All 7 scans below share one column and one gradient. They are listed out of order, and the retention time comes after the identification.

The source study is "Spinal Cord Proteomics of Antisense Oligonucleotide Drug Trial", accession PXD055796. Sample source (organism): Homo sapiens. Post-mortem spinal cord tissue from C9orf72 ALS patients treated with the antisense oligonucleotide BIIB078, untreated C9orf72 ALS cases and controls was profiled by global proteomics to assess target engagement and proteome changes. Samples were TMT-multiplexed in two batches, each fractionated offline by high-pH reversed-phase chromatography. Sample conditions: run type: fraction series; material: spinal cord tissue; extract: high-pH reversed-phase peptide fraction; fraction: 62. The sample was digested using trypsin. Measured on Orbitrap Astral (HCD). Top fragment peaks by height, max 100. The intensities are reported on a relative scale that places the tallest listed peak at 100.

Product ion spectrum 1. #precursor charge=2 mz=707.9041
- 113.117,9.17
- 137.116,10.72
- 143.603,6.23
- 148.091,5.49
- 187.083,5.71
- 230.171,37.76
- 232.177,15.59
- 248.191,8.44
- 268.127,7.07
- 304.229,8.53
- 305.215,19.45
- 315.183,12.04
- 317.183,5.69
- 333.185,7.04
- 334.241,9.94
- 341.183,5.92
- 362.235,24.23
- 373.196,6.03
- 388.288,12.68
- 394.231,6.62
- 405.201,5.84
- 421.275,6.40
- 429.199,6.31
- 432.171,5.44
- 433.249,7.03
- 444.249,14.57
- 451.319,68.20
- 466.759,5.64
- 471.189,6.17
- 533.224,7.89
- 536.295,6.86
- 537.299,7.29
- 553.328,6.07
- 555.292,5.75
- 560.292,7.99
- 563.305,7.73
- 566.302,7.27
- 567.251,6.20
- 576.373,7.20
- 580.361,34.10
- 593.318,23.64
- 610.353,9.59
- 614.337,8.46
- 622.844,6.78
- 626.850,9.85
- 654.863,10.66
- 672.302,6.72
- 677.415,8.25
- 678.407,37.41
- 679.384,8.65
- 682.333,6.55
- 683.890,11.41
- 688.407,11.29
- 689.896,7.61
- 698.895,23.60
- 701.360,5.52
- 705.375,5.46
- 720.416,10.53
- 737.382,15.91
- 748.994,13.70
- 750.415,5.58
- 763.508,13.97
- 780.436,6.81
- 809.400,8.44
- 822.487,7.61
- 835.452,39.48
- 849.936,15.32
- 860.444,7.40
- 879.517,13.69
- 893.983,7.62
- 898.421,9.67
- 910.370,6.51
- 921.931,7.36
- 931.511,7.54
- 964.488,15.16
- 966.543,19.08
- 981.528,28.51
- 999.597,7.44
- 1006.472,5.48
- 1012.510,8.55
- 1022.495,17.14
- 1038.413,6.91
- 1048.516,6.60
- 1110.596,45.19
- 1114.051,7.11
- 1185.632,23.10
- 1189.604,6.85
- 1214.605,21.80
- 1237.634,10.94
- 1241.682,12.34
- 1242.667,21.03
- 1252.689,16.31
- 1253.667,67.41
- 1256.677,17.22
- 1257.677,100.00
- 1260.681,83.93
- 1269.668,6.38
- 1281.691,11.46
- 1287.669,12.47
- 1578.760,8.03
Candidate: [+304.2071]-GSSGLEEK[+304.2071]
Confidence: 99%
Fragment annotation:
305.215 → cleaved tag
334.241 → a1+
362.235 → b1+
421.275 → a2+
429.199 → int GLEE
451.319 → y1+
536.295 → b3+
580.361 → y2+
593.318 → b4+
698.895 → p-H2O++
822.487 → y4+
835.452 → b6+
879.517 → y5+
964.488 → b7+
966.543 → y6+
RT: 2.1 min

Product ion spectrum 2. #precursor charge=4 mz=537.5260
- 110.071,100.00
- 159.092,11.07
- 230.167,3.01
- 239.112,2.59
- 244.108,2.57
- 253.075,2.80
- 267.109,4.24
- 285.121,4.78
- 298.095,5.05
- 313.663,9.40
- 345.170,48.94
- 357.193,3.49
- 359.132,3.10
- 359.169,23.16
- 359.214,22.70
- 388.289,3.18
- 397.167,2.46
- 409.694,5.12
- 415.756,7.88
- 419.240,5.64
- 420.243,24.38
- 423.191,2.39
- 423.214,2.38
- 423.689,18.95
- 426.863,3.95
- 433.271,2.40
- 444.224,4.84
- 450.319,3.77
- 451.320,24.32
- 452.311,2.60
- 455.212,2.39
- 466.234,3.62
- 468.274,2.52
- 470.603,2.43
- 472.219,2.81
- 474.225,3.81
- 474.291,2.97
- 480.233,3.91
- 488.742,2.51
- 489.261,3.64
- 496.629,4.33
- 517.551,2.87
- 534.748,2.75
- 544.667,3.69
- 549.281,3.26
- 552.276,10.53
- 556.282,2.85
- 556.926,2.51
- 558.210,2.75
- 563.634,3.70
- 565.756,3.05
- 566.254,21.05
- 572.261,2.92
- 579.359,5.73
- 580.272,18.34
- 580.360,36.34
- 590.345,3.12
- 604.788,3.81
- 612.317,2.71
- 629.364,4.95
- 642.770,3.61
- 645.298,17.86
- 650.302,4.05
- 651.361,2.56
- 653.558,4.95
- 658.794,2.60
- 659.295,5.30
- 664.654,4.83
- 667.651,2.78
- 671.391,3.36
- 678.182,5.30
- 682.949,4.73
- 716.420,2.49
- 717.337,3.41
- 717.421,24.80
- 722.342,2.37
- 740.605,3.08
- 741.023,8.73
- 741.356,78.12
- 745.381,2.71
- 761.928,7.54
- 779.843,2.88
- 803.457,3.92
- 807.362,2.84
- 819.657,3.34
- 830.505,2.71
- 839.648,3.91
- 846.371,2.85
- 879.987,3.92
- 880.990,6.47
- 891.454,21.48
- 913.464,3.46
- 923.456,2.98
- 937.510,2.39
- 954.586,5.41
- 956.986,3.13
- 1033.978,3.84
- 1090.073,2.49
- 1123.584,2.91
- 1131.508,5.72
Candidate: [+304.2071]-DC[+57.0215]HELDGWIHEK[+304.2071]
Confidence: 99%
Fragment annotation:
110.071 → Imm-H
159.092 → Imm-W
239.112 → int HE-CO
244.108 → int GW
267.109 → int HE
298.095 → int C[+57.0215]H
357.193 → int GWI
359.132 → int DGW
359.169 → b3++
359.214 → y3++
415.756 → y4++
420.243 → b1+
423.689 → b4++
451.320 → y1+
472.219 → int LDGW
480.233 → b5++
552.276 → a2+
566.254 → b7++
580.272 → b2+
580.360 → y2+
651.361 → y8++
659.295 → b8++
717.337 → b3+
717.421 → y3+
830.505 → y4+
846.371 → b4+
1131.508 → b7+
RT: 5.5 min

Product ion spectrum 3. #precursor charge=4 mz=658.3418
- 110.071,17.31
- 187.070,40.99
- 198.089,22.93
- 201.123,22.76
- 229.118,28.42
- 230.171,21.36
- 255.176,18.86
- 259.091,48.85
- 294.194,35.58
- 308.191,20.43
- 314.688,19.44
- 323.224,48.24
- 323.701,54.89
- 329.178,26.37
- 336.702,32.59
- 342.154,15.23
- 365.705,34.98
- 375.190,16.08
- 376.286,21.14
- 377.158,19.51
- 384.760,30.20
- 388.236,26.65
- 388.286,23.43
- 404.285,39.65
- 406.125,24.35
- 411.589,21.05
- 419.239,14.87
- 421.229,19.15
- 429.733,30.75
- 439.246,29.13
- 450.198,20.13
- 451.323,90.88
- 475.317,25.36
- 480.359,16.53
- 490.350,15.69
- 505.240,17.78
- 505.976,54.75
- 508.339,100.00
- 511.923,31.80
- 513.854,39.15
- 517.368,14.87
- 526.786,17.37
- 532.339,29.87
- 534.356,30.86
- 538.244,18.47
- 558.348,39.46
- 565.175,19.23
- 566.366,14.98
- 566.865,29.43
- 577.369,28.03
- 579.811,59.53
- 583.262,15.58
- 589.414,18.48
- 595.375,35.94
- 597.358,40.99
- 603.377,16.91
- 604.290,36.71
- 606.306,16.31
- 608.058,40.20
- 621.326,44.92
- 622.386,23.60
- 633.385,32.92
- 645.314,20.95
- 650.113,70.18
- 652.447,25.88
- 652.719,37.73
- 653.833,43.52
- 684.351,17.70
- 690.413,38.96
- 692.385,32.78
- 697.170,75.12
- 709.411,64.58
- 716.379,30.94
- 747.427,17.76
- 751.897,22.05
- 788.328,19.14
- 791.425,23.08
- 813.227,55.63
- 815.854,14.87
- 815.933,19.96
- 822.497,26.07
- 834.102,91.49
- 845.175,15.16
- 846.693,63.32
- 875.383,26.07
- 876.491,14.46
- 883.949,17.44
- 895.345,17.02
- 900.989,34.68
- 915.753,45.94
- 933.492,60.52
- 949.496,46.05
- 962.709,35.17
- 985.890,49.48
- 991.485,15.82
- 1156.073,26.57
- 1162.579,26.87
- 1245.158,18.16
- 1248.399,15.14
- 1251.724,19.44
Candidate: [+304.2071]-VAGTGEGGLEEM[+15.9949]VEELNSGK[+304.2071]
Confidence: 99%
Fragment annotation:
376.286 → a1+
404.285 → b1+
406.125 → int EEM[+15.9949]
451.323 → y1+
475.317 → b2+
508.339 → y2+
532.339 → b3+
577.369 → y3-H2O+
595.375 → y3+
633.385 → b4+
653.833 → p-H2O++++
690.413 → b5+
692.385 → y4-NH3+
709.411 → y4+
822.497 → y5+
933.492 → b8+
RT: 8.9 min

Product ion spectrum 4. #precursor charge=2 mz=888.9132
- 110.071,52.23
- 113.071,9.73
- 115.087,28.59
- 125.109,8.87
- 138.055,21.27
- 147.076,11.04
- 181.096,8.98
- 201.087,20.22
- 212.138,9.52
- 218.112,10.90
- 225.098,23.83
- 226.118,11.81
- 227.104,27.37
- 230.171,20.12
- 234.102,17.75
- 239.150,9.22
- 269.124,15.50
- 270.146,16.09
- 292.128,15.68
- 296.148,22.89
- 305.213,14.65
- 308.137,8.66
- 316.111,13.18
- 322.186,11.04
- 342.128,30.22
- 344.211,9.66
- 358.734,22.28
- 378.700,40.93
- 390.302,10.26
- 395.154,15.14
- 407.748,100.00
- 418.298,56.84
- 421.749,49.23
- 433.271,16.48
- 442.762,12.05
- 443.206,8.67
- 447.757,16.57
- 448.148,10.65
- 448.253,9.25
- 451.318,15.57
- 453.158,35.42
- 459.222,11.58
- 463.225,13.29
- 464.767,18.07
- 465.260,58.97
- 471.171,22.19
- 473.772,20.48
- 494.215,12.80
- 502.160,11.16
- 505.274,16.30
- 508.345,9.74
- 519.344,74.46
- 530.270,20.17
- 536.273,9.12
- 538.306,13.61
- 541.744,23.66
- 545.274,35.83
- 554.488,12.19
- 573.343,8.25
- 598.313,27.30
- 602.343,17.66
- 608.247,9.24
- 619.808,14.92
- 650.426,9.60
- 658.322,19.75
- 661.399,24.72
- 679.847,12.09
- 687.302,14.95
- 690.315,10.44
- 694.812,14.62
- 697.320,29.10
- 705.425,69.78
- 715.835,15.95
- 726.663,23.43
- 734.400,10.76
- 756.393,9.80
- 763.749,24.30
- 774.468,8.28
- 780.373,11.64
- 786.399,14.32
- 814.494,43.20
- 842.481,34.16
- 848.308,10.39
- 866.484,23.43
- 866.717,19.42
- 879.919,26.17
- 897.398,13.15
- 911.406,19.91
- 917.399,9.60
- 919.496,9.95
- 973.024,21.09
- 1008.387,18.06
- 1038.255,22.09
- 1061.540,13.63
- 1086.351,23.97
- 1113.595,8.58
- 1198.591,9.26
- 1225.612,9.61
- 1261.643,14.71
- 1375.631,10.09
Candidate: [+304.2071]-LTWHSC[+57.0215]PEDEAQ
Confidence: 99%
Fragment annotation:
110.071 → Imm-H
147.076 → y1+
201.087 → y2-NH3+
218.112 → y2+
305.213 → cleaved tag
316.111 → int DEA
342.128 → int PED
390.302 → a1+
418.298 → b1+
471.171 → int PEDE
502.160 → int C[+57.0215]PED
519.344 → b2+
536.273 → b6-H2O++
545.274 → b6++
658.322 → b8++
705.425 → b3+
715.835 → b9++
842.481 → b4+
848.308 → y7+
RT: 4.4 min

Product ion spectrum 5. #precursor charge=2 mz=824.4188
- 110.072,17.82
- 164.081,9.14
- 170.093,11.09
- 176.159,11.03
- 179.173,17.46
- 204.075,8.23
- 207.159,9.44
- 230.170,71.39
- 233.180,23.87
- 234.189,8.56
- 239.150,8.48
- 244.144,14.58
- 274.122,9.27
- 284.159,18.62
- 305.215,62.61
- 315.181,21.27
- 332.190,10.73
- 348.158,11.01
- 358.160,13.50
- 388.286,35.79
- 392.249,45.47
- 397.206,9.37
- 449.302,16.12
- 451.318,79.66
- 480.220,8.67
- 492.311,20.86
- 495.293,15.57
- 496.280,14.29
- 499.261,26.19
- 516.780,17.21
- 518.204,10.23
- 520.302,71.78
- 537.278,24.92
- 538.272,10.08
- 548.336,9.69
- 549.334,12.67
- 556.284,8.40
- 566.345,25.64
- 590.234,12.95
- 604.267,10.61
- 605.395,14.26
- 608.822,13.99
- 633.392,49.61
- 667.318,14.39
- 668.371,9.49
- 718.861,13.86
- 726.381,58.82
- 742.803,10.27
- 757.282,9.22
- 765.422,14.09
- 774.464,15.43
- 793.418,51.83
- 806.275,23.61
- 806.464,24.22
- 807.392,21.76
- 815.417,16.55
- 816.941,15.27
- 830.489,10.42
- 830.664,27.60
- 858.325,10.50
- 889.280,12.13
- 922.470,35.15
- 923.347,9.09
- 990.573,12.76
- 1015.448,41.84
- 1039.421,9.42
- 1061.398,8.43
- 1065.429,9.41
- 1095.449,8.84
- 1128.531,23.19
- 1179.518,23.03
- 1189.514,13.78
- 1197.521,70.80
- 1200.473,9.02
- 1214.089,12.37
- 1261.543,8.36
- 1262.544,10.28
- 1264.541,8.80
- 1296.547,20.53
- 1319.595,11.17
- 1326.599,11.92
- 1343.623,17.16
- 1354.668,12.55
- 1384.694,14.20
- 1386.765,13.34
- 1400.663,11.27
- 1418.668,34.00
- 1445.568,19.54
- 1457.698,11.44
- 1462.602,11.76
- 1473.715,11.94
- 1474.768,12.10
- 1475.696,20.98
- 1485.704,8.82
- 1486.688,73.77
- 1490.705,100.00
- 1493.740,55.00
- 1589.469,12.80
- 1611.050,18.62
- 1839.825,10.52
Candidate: [+304.2071]-SQLC[+57.0215]EC[+57.0215]DK[+304.2071]
Confidence: 99%
Fragment annotation:
305.215 → cleaved tag
392.249 → b1+
451.318 → y1+
492.311 → a2+
520.302 → b2+
548.336 → y2-H2O+
566.345 → y2+
605.395 → a3+
633.392 → b3+
726.381 → y3+
765.422 → a4+
793.418 → b4+
815.417 → p-H2O++
922.470 → b5+
1015.448 → y5+
1128.531 → y6+
1179.518 → b7-H2O+
1197.521 → b7+
RT: 2.2 min

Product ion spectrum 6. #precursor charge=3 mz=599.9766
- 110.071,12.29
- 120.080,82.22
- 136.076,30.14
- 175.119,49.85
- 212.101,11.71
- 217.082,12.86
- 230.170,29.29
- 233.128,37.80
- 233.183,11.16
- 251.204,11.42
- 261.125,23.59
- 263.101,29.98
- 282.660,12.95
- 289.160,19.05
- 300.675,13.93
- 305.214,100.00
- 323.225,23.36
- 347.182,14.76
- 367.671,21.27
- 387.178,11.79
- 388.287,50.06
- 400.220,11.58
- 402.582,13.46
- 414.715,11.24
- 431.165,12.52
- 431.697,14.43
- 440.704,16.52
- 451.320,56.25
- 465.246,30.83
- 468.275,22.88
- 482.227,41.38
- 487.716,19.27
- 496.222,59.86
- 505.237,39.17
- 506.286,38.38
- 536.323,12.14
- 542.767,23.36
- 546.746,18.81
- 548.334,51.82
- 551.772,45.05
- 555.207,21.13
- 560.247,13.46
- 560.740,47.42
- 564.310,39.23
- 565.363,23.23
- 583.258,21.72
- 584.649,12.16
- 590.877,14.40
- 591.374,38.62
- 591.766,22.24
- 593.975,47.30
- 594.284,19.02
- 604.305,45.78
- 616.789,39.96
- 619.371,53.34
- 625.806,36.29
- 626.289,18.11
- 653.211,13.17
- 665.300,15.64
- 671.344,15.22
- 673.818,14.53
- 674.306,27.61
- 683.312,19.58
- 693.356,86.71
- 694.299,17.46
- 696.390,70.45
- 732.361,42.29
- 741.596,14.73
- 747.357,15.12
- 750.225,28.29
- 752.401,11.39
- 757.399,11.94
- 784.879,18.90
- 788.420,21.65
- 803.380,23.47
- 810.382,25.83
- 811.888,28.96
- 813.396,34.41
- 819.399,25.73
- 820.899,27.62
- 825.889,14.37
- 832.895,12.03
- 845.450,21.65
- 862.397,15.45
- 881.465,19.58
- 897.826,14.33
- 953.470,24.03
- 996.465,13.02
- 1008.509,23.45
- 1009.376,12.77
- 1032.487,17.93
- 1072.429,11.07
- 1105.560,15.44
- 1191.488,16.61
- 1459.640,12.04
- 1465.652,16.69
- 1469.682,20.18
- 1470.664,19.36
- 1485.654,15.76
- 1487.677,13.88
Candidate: [+304.2071]-C[+57.0215]VEPYIQVSENR
Confidence: 99%
Fragment annotation:
136.076 → Imm-Y
175.119 → y1+
289.160 → y2+
305.214 → cleaved tag
414.715 → y7-NH3++
465.246 → b1+
505.237 → y4+
536.323 → a2+
564.310 → b2+
593.975 → p-H2O+++
604.305 → y5+
693.356 → b3+
732.361 → y6+
845.450 → y7+
953.470 → b5+
1008.509 → y8+
1105.560 → y9+
RT: 5.5 min

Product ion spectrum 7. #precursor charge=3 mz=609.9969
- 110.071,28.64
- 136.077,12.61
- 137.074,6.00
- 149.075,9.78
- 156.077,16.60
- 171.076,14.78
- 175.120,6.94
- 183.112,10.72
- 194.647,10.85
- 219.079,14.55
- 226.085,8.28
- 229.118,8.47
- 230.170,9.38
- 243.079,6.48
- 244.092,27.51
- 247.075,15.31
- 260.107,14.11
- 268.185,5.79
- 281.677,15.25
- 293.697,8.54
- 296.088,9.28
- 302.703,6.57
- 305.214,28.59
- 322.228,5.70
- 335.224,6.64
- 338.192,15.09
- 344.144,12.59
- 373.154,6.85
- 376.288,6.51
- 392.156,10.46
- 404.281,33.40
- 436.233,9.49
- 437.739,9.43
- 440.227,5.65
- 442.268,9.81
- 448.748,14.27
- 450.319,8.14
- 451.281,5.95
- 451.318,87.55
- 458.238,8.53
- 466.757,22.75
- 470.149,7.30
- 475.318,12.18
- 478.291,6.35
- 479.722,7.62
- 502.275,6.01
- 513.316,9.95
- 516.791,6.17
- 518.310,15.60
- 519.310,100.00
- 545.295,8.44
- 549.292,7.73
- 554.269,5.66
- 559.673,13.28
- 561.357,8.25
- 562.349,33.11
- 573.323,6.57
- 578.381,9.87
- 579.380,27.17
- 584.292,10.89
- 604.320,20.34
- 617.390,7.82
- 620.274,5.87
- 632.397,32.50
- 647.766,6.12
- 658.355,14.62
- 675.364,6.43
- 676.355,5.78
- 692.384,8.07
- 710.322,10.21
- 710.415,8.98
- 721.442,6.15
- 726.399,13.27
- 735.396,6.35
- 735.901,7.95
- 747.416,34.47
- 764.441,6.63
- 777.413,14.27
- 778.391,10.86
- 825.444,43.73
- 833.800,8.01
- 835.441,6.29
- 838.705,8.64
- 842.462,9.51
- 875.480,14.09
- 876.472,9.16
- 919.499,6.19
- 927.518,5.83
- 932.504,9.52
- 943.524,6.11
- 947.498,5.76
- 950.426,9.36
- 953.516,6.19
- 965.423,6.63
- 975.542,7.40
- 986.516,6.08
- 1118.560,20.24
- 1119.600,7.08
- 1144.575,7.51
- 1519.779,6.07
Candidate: [+304.2071]-VDIDQGADMQK[+304.2071]
Confidence: 99%
Fragment annotation:
244.092 → int GAD
281.677 → y2-NH3++
305.214 → cleaved tag
344.144 → int DID
376.288 → a1+
404.281 → b1+
440.227 → y5-NH3++
448.748 → y5++
451.318 → y1+
519.310 → b2+
562.349 → y2-NH3+
579.380 → y2+
604.320 → p-NH3+++
632.397 → b3+
710.415 → y3+
747.416 → b4+
825.444 → y4+
875.480 → b5+
932.504 → b6+
953.516 → y6+
986.516 → b7-NH3+
1118.560 → b8+
RT: 5.4 min